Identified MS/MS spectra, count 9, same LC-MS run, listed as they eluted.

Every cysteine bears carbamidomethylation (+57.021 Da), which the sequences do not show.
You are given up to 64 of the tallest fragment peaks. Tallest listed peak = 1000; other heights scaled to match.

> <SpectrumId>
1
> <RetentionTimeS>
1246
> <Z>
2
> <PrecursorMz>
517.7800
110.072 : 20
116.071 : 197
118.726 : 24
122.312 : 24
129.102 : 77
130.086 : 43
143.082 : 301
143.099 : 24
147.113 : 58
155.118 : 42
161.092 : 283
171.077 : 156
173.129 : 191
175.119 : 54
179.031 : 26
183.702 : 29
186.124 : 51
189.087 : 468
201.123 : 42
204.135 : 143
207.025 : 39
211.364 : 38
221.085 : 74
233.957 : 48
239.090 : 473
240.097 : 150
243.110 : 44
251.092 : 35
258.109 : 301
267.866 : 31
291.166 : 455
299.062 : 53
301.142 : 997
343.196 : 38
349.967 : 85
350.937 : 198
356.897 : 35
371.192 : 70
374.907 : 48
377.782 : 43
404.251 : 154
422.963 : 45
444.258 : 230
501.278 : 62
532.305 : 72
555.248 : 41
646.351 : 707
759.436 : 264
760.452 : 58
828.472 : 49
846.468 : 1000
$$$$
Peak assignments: 147.113 -> y1, 204.135 -> y2, 291.166 -> y3, 404.251 -> y4, 532.305 -> y5, 646.351 -> y6, 759.436 -> y7, 846.468 -> y8, 189.087 -> b2, 129.102 -> y1-H2O, 130.086 -> y1-NH3, 186.124 -> y2-H2O, 171.077 -> b2-H2O, 258.109 -> b3-H2O, 371.192 -> b4-H2O, 161.092 -> a2, 173.129 -> int SI-CO, 201.123 -> int SI, 243.110 -> int NQ
Plausible peptides:
#1 STSINQISGK | very strong

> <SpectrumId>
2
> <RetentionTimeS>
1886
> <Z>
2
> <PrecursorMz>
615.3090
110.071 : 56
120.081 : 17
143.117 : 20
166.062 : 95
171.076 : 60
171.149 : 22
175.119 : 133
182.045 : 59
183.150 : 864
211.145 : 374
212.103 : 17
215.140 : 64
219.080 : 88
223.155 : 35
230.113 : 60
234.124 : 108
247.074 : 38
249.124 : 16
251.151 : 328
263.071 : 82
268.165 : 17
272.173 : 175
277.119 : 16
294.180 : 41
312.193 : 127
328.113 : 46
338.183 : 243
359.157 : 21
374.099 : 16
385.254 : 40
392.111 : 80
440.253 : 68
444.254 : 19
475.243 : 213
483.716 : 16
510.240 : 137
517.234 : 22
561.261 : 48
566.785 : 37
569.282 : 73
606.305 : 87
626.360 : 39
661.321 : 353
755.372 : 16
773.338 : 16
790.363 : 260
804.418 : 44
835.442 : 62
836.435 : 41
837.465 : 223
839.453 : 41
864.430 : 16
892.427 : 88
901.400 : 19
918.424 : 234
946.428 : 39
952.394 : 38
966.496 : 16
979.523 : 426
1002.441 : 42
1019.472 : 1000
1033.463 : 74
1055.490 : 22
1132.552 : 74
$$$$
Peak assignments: 175.119 -> y1, 338.183 -> y2, 475.243 -> y3, 661.321 -> y4, 790.363 -> y5, 918.424 -> y6, 1019.472 -> y7, 510.240 -> y7^2, 1132.552 -> y8, 566.785 -> y8^2, 211.145 -> b2, 312.193 -> b3, 440.253 -> b4, 755.372 -> b6, 892.427 -> b7, 1055.490 -> b8, 773.338 -> y5-NH3, 901.400 -> y6-NH3, 1002.441 -> y7-NH3, 294.180 -> b3-H2O, 183.150 -> a2, 606.305 -> precursor-H2O^2, 212.103 -> int TQ-H2O, 215.140 -> int IT, 230.113 -> int TQ, 359.157 -> int TQE, 110.071 -> immonium H
Plausible peptides:
#1 PITQEWHYR | very strong
Likely interfering peptide: DM[Oxidation]EPNGPSLPR, charge 2, m/z 614.79; its peaks: 263.071 -> b2, 272.173 -> y2, 385.254 -> y3, 392.111 -> b3, 626.360 -> y6, 837.465 -> y8, 966.496 -> y9

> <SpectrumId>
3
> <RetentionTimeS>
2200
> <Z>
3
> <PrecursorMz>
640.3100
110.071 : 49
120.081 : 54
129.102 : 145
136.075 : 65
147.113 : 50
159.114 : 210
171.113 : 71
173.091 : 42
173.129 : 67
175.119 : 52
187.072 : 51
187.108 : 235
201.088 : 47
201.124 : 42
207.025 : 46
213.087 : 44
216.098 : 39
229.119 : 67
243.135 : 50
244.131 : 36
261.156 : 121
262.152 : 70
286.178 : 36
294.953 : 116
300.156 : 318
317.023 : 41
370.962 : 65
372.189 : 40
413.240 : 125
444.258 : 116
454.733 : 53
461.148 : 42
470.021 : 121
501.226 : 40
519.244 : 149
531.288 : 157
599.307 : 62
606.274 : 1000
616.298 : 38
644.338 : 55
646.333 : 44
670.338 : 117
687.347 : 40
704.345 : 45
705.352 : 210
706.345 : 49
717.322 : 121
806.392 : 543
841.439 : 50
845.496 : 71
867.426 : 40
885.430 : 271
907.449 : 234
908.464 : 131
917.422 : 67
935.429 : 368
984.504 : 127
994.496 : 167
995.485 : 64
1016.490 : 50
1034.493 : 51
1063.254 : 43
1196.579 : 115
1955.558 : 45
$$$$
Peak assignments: 147.113 -> y1, 261.156 -> y2, 519.244 -> y4, 606.274 -> y5, 705.352 -> y6, 806.392 -> y7, 935.429 -> y8, 1034.493 -> y9, 171.113 -> b2, 300.156 -> b3, 413.240 -> b4, 599.307 -> b6, 670.338 -> b7, 885.430 -> b9, 984.504 -> b10, 129.102 -> y1-H2O, 244.131 -> y2-NH3, 372.189 -> y3-H2O, 501.226 -> y4-H2O, 917.422 -> y8-H2O, 1016.490 -> y9-H2O, 616.298 -> y11-H2O^2, 867.426 -> b9-H2O, 1196.579 -> b12-H2O, 159.114 -> int VS-CO, 173.091 -> int EA-CO, 173.129 -> int TV-CO, 187.072 -> int GE, 187.108 -> int VS, 201.088 -> int EA, 201.124 -> int TV, 216.098 -> int SQ, 229.119 -> int VE, 243.135 -> int EL
Plausible peptides:
#1 LGELGEASQVETVSEENK | strong

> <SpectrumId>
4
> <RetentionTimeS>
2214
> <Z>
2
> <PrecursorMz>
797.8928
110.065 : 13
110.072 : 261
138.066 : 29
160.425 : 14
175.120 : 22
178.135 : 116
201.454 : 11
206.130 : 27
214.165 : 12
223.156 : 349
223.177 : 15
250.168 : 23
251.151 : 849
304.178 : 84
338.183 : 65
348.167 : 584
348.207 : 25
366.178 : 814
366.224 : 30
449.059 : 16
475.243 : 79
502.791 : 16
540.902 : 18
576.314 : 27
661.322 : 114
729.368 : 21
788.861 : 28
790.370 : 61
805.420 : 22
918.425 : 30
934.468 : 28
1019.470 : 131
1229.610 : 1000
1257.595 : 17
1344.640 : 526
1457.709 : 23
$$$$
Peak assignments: 175.120 -> y1, 338.183 -> y2, 475.243 -> y3, 661.322 -> y4, 790.370 -> y5, 918.425 -> y6, 1019.470 -> y7, 1229.610 -> y9, 1344.640 -> y10, 1457.709 -> y11, 729.368 -> y11^2, 251.151 -> b2, 366.178 -> b3, 576.314 -> b5, 805.420 -> b7, 934.468 -> b8, 1257.595 -> b10, 348.167 -> b3-H2O, 223.156 -> a2, 110.072 -> immonium H
Plausible peptides:
#1 HLDPITQEWHYR | very strong

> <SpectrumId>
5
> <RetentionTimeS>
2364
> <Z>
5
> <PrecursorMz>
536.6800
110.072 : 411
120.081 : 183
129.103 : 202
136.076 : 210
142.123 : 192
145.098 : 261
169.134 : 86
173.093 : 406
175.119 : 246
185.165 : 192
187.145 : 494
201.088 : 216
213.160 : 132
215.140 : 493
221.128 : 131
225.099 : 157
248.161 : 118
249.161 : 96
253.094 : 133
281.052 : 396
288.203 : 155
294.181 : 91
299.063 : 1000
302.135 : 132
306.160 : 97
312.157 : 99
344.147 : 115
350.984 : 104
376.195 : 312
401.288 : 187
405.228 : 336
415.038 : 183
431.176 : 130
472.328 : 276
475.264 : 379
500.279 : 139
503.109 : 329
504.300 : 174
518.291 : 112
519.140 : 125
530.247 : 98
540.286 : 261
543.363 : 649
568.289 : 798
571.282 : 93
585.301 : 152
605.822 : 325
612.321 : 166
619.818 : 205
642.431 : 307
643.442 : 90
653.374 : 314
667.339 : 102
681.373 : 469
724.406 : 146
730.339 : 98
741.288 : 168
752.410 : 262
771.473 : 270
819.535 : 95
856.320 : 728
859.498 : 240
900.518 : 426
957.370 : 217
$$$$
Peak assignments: 175.119 -> y1, 376.195 -> y3, 475.264 -> y4, 612.321 -> y5, 605.822 -> y11^2, 405.228 -> b3, 568.289 -> b4, 681.373 -> b5, 752.410 -> b6, 653.374 -> a5, 294.181 -> int PPV, 110.072 -> immonium H, 120.081 -> immonium F, 136.076 -> immonium Y
Plausible peptides:
#1 RTFYIAEQVSHHPPVSAFHVSNR | strong

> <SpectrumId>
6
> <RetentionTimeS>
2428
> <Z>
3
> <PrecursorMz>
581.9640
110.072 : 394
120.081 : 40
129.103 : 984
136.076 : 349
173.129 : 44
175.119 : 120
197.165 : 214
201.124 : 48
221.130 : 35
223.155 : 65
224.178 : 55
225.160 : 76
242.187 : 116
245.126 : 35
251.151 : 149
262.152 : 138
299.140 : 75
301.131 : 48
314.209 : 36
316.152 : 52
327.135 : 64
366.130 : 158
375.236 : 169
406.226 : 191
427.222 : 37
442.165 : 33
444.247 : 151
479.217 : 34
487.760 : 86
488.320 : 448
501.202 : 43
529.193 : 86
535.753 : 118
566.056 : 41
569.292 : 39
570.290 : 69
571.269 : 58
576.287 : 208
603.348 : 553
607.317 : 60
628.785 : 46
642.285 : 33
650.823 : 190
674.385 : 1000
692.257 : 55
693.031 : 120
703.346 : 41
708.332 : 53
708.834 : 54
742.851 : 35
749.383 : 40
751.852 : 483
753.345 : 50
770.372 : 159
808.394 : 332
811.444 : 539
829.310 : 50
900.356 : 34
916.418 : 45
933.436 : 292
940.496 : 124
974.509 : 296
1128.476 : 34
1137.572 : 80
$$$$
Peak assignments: 175.119 -> y1, 262.152 -> y2, 375.236 -> y3, 488.320 -> y4, 603.348 -> y5, 674.385 -> y6, 811.444 -> y7, 406.226 -> y7^2, 974.509 -> y8, 487.760 -> y8^2, 1137.572 -> y9, 569.292 -> y9^2, 650.823 -> y10^2, 708.332 -> y11^2, 751.852 -> y12^2, 808.394 -> y13^2, 242.187 -> b2, 444.247 -> b4, 770.372 -> b6, 933.436 -> b7, 535.753 -> b8^2, 571.269 -> b9^2, 628.785 -> b10^2, 245.126 -> y2-NH3, 742.851 -> y12-H2O^2, 224.178 -> b2-H2O, 225.160 -> b2-NH3, 427.222 -> b4-NH3, 753.345 -> b6-NH3, 916.418 -> b7-NH3, 576.287 -> precursor-NH3^3, 173.129 -> int LS-CO, 201.124 -> int LS, 299.140 -> int YY-CO, 301.131 -> int YH, 314.209 -> int LLS, 316.152 -> int LSD, 327.135 -> int YY, 366.130 -> int SDY, 442.165 -> int DYY, 479.217 -> int LSDY, 529.193 -> int SDYY, 110.072 -> immonium H, 136.076 -> immonium Y, 708.834 -> y11^2 13C
Plausible peptides:
#1 KLSDYYYHADLLSR | very strong

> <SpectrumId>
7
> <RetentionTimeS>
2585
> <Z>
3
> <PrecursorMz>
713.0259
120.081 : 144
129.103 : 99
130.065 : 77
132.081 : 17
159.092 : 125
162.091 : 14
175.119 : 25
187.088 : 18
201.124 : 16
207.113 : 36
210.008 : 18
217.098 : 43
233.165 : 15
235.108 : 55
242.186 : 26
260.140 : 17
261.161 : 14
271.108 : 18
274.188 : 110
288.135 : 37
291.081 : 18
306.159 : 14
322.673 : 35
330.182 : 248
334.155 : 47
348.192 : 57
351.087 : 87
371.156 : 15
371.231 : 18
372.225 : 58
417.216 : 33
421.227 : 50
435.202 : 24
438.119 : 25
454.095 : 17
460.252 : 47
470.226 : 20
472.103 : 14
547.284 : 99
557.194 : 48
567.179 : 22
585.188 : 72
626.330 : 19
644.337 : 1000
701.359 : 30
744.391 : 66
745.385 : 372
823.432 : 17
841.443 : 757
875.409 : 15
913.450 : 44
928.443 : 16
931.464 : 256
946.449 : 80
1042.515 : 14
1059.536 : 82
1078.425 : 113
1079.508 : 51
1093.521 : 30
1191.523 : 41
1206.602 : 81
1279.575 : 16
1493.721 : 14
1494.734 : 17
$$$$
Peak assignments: 175.119 -> y1, 274.188 -> y2, 460.252 -> y4, 547.284 -> y5, 322.673 -> y6^2, 745.385 -> y7, 931.464 -> y8, 242.186 -> b2, 371.231 -> b3, 875.409 -> b9, 946.449 -> b10, 1059.536 -> b11, 1206.602 -> b12, 1493.721 -> b14, 626.330 -> y6-H2O, 913.450 -> y8-H2O, 928.443 -> b10-H2O, 1042.515 -> b11-NH3, 233.165 -> int LF-CO, 260.140 -> int WT-CO, 261.161 -> int LF, 288.135 -> int WT, 306.159 -> int FW-CO, 334.155 -> int FW, 371.156 -> int PSGE, 435.202 -> int FWT, 470.226 -> int PSGEV, 120.081 -> immonium F, 159.092 -> immonium W, 1494.734 -> b14 13C
Plausible peptides:
#1 IKEEGSGSSALFWTPSGEVR | very strong

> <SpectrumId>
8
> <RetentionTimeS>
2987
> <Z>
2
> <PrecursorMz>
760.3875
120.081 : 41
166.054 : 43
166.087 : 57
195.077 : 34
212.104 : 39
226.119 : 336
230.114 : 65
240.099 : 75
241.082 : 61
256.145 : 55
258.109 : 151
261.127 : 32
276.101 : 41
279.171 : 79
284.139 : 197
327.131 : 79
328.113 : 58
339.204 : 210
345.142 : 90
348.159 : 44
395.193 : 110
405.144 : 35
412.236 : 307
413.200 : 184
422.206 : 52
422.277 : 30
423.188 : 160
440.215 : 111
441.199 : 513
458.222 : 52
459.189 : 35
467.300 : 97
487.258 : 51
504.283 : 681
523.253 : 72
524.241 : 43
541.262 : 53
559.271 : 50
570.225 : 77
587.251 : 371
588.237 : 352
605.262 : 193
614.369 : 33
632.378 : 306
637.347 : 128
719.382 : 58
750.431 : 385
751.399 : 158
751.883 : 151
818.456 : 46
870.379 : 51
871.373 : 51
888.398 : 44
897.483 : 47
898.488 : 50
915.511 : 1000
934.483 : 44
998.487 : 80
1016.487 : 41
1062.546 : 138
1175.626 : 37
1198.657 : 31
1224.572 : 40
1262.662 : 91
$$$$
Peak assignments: 166.087 -> y1, 279.171 -> y2, 504.283 -> y4, 632.378 -> y5, 818.456 -> y6, 915.511 -> y7, 1062.546 -> y8, 1175.626 -> y9, 1262.662 -> y10, 258.109 -> b2, 345.142 -> b3, 458.222 -> b4, 605.262 -> b5, 888.398 -> b7, 1016.487 -> b8, 487.258 -> y4-NH3, 898.488 -> y7-NH3, 1198.657 -> y10-CH4SO, 240.099 -> b2-H2O, 241.082 -> b2-NH3, 327.131 -> b3-H2O, 328.113 -> b3-NH3, 440.215 -> b4-H2O, 441.199 -> b4-NH3, 541.262 -> b5-CH4SO, 587.251 -> b5-H2O, 588.237 -> b5-NH3, 870.379 -> b7-H2O, 871.373 -> b7-NH3, 998.487 -> b8-H2O, 1224.572 -> b10-NH3, 230.114 -> a2, 226.119 -> int PQ, 256.145 -> int PW-CO, 261.127 -> int LM[Oxidation], 284.139 -> int PW, 339.204 -> int PQL, 348.159 -> int SLM[Oxidation], 412.236 -> int PWK, 467.300 -> int KPQL, 559.271 -> int M[Oxidation]PWK, 637.347 -> int PWKPQ, 750.431 -> int PWKPQL, 120.081 -> immonium F
Plausible peptides:
#1 QESLM[Oxidation]PWKPQLF | very strong

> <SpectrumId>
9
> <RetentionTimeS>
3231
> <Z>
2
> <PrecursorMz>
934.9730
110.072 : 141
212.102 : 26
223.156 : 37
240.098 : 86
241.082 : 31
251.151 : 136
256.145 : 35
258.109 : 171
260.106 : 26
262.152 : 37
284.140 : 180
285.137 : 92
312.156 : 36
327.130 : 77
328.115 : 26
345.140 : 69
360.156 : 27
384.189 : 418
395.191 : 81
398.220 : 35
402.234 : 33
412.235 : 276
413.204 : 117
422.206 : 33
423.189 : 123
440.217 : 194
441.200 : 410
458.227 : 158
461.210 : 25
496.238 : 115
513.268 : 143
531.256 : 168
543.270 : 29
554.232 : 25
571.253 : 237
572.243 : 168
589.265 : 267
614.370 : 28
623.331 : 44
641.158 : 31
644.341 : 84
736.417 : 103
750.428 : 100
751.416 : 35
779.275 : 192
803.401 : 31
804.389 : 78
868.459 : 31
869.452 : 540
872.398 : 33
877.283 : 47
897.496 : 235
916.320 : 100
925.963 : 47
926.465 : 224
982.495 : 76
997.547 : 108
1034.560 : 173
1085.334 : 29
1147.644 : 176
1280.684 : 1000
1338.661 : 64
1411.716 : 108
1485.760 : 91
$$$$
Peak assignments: 384.189 -> y3, 531.256 -> y4, 644.341 -> y5, 869.452 -> y7, 997.547 -> y8, 1280.684 -> y10, 1411.716 -> y11, 258.109 -> b2, 345.140 -> b3, 458.227 -> b4, 589.265 -> b5, 872.398 -> b7, 1485.760 -> b12, 868.459 -> b14^2, 240.098 -> b2-H2O, 241.082 -> b2-NH3, 327.130 -> b3-H2O, 328.115 -> b3-NH3, 440.217 -> b4-H2O, 441.200 -> b4-NH3, 571.253 -> b5-H2O, 572.243 -> b5-NH3, 982.495 -> b8-H2O, 803.401 -> b13-NH3^2, 925.963 -> precursor-H2O^2, 926.465 -> precursor-NH3^2, 223.156 -> int HL-CO, 251.151 -> int HL, 256.145 -> int PW-CO, 284.140 -> int PW, 285.137 -> int FH, 398.220 -> int LFH, 412.235 -> int PWK, 461.210 -> int ESLM, 623.331 -> int PQLFH, 736.417 -> int PQLFHL, 750.428 -> int PWKPQL, 110.072 -> immonium H
Plausible peptides:
#1 QESLMPWKPQLFHLD | very strong

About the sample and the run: Sample from Homo sapiens. Frag. method: HCD.